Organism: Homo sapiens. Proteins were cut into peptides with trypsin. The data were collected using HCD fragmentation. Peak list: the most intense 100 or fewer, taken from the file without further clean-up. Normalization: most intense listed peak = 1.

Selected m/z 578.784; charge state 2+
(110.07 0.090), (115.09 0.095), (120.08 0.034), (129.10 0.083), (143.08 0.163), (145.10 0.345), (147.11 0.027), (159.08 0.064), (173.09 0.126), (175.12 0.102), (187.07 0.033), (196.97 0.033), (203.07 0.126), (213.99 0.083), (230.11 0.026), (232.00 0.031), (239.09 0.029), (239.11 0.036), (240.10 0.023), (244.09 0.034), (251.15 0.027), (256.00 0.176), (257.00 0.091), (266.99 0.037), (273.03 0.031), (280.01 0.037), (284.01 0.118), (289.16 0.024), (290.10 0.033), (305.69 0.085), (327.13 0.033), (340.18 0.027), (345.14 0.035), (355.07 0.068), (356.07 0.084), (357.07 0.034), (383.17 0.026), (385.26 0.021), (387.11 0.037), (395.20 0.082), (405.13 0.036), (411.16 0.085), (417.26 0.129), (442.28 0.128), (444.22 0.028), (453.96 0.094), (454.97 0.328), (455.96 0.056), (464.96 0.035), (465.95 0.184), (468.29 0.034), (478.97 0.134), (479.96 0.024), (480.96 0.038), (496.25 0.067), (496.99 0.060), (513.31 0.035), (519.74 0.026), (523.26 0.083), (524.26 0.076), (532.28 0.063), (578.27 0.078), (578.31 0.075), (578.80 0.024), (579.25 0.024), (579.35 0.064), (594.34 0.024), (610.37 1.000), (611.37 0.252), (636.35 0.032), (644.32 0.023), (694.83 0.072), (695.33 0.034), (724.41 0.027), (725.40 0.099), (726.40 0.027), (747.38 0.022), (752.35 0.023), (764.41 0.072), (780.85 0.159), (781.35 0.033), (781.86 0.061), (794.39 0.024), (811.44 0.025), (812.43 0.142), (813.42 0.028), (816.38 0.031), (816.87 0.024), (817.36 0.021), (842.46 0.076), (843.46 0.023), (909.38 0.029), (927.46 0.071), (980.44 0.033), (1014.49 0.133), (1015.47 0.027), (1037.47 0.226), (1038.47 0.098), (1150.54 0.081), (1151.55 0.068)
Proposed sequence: AASDSN(deam)PAGPLR [firm, 99%]
Modifications: deamidation on N6; Explained intensity: 32%; Cleavages seen: 9 of 11; Protein's organism: Homo sapiens; Neutral mass: 1155.553 Da; Stretches of unproven order: P10-L11
Assignments: 115.09 -> a2 | 143.08 -> b2 | 175.12 -> y1 | 230.11 -> b3 | 290.10 -> internal SDS | 305.69 -> y6²⁺ | 327.13 -> b4-H2O | 345.14 -> b4 | 385.26 -> y3 | 405.13 -> internal SDSN(deam) | 442.28 -> y4 | 513.31 -> y5 | 610.37 -> y6 | 611.37 -> y6 isotope | 725.40 -> y7 | 726.40 -> y7 isotope | 812.43 -> y8 | 927.46 -> y9 | 1014.49 -> y10